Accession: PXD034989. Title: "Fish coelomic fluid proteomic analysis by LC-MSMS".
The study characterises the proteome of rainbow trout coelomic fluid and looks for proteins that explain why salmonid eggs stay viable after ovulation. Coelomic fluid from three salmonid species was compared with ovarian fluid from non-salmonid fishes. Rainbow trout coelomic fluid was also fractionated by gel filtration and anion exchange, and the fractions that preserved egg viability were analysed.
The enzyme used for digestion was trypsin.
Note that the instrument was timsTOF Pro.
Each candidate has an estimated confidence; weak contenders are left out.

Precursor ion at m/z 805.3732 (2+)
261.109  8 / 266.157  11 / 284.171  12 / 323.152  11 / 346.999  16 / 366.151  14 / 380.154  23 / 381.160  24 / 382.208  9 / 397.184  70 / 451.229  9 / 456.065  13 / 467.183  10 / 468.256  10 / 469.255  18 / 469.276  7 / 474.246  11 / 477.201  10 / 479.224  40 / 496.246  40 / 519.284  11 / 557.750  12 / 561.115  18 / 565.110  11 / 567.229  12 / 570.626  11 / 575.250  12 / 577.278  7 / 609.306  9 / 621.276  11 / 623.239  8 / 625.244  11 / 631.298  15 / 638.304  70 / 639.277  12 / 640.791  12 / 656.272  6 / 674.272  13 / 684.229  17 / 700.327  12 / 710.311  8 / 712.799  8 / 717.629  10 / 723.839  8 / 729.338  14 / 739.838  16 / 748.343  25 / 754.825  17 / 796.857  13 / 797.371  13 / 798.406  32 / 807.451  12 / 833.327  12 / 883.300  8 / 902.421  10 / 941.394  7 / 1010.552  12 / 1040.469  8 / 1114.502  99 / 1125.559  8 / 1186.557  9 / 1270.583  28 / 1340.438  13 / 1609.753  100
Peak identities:
284.171	y2
638.304	y5
902.421	y7
1114.502	y9
557.750	y9^2
1270.583	y11
748.343	y13^2
397.184	b4
496.246	b5
621.276	y5-NH3
739.838	y13-NH3^2
380.154	b4-NH3
479.224	b5-NH3
468.256	a5
796.857	precursor-NH3^2
382.208	internal-PQGV
Sequence: NPQGVPDYTPPC[+57.0215]HK
Conf.: 99%
Modified residues: carbamidomethylation on C12 | Monoisotopic mass: 1608.7355 Da | Error: -2.3 ppm | Explained intensity: 43% | Backbone bonds with an ion: 7 of 13 | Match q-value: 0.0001 | Observed mass: 1608.732 Da | Order not fixed by the main ion series: P2-Q3, P6-D7, Y8-T9, P10-C12, H13-K14